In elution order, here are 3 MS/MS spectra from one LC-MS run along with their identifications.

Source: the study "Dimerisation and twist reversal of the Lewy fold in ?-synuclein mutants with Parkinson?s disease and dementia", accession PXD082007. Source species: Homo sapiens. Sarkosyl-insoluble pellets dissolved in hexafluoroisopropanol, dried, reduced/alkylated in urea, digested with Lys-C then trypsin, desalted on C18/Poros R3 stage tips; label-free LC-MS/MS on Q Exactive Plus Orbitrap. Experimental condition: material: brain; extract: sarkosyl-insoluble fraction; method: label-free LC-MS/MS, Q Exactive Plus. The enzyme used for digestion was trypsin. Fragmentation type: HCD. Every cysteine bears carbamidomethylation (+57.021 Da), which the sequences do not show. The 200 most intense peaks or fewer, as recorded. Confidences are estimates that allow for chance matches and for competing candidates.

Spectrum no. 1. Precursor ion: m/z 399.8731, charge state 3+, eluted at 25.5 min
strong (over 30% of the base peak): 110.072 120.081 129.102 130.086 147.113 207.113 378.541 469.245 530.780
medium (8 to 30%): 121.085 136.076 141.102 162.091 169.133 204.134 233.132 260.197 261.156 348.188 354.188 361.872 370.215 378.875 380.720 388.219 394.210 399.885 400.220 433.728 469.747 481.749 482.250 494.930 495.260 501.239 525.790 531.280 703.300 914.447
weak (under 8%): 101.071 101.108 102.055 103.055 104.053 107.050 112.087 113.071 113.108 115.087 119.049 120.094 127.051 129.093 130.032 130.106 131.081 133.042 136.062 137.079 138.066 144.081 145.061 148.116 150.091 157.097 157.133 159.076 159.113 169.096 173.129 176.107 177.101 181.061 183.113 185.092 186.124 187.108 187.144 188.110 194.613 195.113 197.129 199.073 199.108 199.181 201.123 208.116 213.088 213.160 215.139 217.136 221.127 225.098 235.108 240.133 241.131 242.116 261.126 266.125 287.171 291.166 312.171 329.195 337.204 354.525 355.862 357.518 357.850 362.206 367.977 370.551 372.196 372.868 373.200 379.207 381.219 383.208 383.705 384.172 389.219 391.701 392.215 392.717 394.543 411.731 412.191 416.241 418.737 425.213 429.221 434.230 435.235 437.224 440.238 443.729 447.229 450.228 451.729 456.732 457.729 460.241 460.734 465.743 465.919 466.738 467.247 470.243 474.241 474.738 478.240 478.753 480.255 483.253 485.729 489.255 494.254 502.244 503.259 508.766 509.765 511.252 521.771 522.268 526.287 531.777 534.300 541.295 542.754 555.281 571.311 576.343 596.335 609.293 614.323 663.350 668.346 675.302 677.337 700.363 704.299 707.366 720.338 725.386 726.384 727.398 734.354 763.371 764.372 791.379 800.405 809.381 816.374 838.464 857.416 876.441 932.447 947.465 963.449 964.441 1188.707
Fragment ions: 147.11 y1 +K, 204.13 y2 +G, 261.16 y3 +G, 131.08 y3^2, 348.19 y4 +S, 609.29 y6 +NF, 383.21 y7^2 +R, 433.73 y8^2 +T, 469.25 y9^2 +A, 525.79 y10^2 +L, 261.13 b2 +M[+15.9949]L, 129.10 y1-H2O, 130.09 y1-NH3, 186.12 y2-H2O, 187.11 y2-NH3, 425.21 y8-NH3^2, 460.24 y9-H2O^2, 460.73 y9-NH3^2, 197.13 b2-CH4SO, 233.13 a2, 378.54 parent-CH4SO^3, 329.20 ATR internal, 354.19 TRN-H2O internal, 372.20 TRN internal, 101.11 imm(K), 104.05 imm(M), 112.09 imm(R-NH3), 120.08 imm(F), 121.09 imm(F) iso1, 130.11 y1-H2O iso1, 148.12 y1 iso1, 378.88 parent-CH4SO^3 iso1, 379.21 parent-CH4SO^3 iso2, 434.23 y8^2 iso1, 469.75 y9^2 iso1
Best match: M[+15.9949]LATRNFSGGK
Estimated probability: 99%

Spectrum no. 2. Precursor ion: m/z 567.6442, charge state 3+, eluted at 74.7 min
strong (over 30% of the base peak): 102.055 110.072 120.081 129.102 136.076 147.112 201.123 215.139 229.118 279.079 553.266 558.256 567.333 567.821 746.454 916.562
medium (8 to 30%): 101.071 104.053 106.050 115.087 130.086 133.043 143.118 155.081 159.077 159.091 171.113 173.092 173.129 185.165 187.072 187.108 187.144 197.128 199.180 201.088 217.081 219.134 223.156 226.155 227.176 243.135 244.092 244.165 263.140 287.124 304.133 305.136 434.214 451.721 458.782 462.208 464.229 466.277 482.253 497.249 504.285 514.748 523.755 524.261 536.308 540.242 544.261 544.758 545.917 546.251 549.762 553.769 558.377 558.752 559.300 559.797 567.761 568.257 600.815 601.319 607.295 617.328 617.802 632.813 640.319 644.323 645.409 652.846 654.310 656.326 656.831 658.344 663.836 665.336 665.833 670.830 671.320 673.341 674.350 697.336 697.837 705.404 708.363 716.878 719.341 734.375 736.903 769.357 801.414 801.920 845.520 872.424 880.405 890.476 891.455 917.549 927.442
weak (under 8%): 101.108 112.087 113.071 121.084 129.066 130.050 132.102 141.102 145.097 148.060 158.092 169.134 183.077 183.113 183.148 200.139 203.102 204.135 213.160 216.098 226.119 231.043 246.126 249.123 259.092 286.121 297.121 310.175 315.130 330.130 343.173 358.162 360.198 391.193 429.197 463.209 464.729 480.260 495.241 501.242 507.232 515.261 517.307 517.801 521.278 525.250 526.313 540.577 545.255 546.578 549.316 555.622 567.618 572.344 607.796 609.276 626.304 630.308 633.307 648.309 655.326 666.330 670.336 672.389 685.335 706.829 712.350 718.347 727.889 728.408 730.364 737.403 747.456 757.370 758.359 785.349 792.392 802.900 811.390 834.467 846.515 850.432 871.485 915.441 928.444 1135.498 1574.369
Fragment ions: 147.11 y1 +K, 558.38 y5, 645.41 y6 +S, 746.45 y7 +T, 845.52 y8 +V, 916.56 y9 +A, 458.78 y9^2, 572.34 y11^2 +NI, 672.39 y13^2 +AE, 736.90 y14^2 +E, 801.41 y15^2 +E, 229.12 b2 +VE, 358.16 b3 +E, 429.20 b4 +A, 129.10 y1-H2O, 130.09 y1-NH3, 727.89 y14-H2O^2, 728.41 y14-NH3^2, 201.12 a2, 101.11 imm(K), 102.06 imm(E), 112.09 imm(R-NH3), 737.40 y14^2 iso1, 747.46 y7 iso1, 801.92 y15^2 iso1
Best match: VEEAENIAVTSGVVRK
Estimated probability: 99%

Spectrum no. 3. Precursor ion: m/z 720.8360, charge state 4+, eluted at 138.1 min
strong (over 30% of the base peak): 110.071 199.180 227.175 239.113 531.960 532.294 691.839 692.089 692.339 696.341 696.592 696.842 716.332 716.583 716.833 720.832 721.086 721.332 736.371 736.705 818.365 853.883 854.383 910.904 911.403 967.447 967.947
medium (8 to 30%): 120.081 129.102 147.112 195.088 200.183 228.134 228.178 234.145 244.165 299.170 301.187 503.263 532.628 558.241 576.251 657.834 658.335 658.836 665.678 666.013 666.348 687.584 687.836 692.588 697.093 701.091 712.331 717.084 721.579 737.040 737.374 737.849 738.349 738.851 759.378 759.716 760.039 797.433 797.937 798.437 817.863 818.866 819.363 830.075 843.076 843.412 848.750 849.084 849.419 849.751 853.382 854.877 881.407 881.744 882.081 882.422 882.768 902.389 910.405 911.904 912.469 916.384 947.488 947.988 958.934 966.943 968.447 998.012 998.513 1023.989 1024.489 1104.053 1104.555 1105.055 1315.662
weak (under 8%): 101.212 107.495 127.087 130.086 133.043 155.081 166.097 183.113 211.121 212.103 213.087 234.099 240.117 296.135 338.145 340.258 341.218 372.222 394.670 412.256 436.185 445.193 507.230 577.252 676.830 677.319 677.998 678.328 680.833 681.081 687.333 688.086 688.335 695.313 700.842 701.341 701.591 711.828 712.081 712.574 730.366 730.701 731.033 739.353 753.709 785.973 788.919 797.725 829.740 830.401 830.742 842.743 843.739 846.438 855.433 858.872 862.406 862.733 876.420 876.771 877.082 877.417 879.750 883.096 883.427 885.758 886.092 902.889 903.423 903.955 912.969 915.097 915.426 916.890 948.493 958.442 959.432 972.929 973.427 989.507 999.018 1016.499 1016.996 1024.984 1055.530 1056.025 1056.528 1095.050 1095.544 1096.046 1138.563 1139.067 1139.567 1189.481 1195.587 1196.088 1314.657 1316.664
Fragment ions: 147.11 y1 +K, 234.15 y2 +S, 695.31 y6, 797.43 y14^2, 531.96 y14^3, 947.49 y17^2 +AND, 998.01 y18^2 +T, 665.68 y18^3, 1055.53 y19^2 +D, 1104.05 y20^2 +P, 736.37 y20^3, 862.41 y23^3 +PNS[+79.9663], 881.41 y24^3 +G, 915.10 y25^3 +T, 239.11 b2 +HT, 296.14 b3 +G, 507.23 b5 +PN, 129.10 y1-H2O, 130.09 y1-NH3, 788.92 y14-NH3^2, 846.44 y15-NH3^2, 989.51 y18-NH3^2, 1095.05 y20-H2O^2, 1095.54 y20-NH3^2, 1138.56 y21-H3PO4^2, 1195.59 y22-H3PO4^2, 576.25 b6-H3PO4, 394.67 b8-H3PO4^2, 445.19 b9-H3PO4^2, 1189.48 b12-H3PO4, 211.12 a2, 696.34 parent-H3PO4^4, 716.33 parent-H2O^4, 716.58 parent-NH3^4, 720.83 parent^4, 110.07 imm(H), 120.08 imm(F), 133.04 imm(C(cam)), 240.12 b2 iso1, 532.29 y14^3 iso1, 532.63 y14^3 iso2, 577.25 b6-H3PO4 iso1, 666.01 y18^3 iso1, 666.35 y18^3 iso2, 696.59 parent-H3PO4^4 iso1, 696.84 parent-H3PO4^4 iso2, 697.09 parent-H3PO4^4 iso3, 716.83 parent-NH3^4 iso1, 717.08 parent-NH3^4 iso2, 721.09 parent^4 iso1, 721.33 parent^4 iso2, 721.58 parent^4 iso3, 736.71 y20^3 iso1, 737.04 y20^3 iso2, 737.37 y20^3 iso3, 797.94 y14^2 iso1, 798.44 y14^2 iso2, 862.73 y23^3 iso1, 881.74 y24^3 iso1, 882.08 y24^3 iso2, 882.42 y24^3 iso3, 915.43 y25^3 iso1, 947.99 y17^2 iso1, 948.49 y17^2 iso2, 998.51 y18^2 iso1, 999.02 y18^2 iso2, 1056.03 y19^2 iso1, 1056.53 y19^2 iso2, 1096.05 y20-NH3^2 iso1, 1104.56 y20^2 iso1, 1105.06 y20^2 iso2, 1139.07 y21-H3PO4^2 iso1, 1139.57 y21-H3PO4^2 iso2, 1196.09 y22-H3PO4^2 iso1
Best match: HTGPNS[+79.9663]PDTANDGFVRLRGLPFGCSK
Estimated probability: 90%